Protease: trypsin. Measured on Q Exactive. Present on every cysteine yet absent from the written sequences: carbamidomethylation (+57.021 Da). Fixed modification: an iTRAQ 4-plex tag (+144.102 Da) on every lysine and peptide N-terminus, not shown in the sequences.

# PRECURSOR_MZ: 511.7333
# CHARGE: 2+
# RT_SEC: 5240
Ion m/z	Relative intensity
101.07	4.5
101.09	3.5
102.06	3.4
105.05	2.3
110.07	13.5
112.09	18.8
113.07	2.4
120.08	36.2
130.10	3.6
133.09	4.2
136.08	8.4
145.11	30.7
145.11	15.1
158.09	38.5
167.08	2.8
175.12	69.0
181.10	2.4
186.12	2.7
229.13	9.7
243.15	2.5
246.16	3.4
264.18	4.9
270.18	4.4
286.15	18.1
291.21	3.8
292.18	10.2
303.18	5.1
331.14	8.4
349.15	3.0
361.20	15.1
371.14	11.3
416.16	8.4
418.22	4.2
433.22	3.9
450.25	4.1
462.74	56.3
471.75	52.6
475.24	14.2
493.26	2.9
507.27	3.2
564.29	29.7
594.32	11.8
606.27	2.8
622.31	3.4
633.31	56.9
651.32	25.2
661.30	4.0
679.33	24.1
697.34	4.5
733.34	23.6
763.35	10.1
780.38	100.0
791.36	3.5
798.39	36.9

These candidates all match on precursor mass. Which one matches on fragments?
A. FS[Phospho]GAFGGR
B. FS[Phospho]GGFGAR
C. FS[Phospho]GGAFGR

FS[Phospho]GGFGAR, option B.

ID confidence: 0.99
Annotation:
m/z 112.09: immonium R-NH3
m/z 120.08: immonium F
m/z 145.11: intact tag
m/z 158.09: y1-NH3
m/z 175.12: y1
m/z 229.13: y2-NH3
m/z 246.16: y2
m/z 264.18: a1
m/z 286.15: y3-NH3
m/z 292.18: b1
m/z 303.18: y3
m/z 361.20: b2-H3PO4
m/z 418.22: b3-H3PO4
m/z 433.22: y4-NH3
m/z 450.25: y4
m/z 462.74: parent-H3PO4++
m/z 475.24: b4-H3PO4
m/z 507.27: y5
m/z 564.29: y6
m/z 622.31: b5-H3PO4
m/z 633.31: y7-H3PO4
m/z 679.33: b6-H3PO4